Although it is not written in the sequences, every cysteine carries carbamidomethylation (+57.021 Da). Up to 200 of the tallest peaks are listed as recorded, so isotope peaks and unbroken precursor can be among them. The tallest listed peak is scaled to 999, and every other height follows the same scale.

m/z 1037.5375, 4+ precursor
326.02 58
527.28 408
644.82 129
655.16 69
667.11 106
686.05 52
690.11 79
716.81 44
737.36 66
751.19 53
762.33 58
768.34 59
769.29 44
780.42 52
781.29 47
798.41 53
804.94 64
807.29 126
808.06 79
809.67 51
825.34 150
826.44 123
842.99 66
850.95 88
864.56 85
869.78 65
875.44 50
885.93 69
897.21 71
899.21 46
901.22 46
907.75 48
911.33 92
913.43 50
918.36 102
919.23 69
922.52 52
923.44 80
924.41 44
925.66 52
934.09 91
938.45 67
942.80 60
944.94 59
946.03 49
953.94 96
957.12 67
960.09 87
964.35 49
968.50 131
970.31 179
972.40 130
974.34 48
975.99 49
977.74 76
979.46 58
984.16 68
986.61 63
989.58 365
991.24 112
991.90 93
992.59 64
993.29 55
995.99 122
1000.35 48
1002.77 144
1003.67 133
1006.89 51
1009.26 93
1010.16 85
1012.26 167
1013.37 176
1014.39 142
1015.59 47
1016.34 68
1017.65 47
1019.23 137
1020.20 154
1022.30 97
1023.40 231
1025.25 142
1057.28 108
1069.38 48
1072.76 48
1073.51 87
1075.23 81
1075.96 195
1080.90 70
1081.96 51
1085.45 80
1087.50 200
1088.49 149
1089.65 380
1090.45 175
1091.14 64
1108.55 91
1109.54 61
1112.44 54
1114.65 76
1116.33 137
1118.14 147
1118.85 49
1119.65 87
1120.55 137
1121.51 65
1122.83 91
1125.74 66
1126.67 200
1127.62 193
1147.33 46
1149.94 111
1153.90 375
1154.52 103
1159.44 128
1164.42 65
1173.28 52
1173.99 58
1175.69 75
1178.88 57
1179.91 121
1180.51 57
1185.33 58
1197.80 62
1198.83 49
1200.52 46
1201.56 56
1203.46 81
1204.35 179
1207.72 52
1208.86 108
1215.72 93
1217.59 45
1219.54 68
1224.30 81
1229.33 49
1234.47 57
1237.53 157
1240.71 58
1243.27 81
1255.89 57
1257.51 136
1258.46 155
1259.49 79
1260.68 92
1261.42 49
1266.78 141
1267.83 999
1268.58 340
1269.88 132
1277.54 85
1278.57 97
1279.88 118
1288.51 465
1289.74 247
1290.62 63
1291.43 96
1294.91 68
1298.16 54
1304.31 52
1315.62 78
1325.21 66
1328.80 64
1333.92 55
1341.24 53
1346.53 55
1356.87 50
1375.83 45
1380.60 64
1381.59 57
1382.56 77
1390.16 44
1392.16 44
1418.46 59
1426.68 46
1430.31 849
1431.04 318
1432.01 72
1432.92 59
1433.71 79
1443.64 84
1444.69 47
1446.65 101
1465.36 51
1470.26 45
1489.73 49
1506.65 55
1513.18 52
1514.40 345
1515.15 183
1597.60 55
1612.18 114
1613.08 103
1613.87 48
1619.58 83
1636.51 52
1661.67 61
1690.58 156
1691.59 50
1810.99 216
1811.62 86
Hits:
1. [-17.0265]-QLMEEAKEPAFPELKPNLEPMQPEVPAPVVGLQPPASR (fairly confident)
Matched intensity: 28%
Bond coverage: 14 of 37
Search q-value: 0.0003
Precursor neutral mass: 4146.121 Da
Order taken from the database: Q1-A10, P12-P16, L18-E19, P20-Q22, P23-V25, P26-A27, P34-R38
Peak assignments:
527.28  y5
644.82  y13²⁺
655.16  y6
667.11  b6-H2O
768.34  y7
807.29  y8-H2O or y16²⁺
825.34  y8
911.33  b16²⁺
953.94  b25³⁺
968.50  b17²⁺
1013.37  y28³⁺
1022.30  b9-NH3
1023.40  y10
1075.23  b29³⁺
1089.65  b19²⁺
1120.55  y11
1121.51  y11 13C
1257.51  b11
1267.83  b22²⁺
1288.51  y13
1430.31  b25²⁺
1514.40  b27²⁺
1612.18  b29²⁺
1690.58  b31²⁺
1810.99  b33²⁺

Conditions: The proteins had been digested by trypsin. Ion dissociation was performed by CID. Fragment tolerance: 0.5 m/z.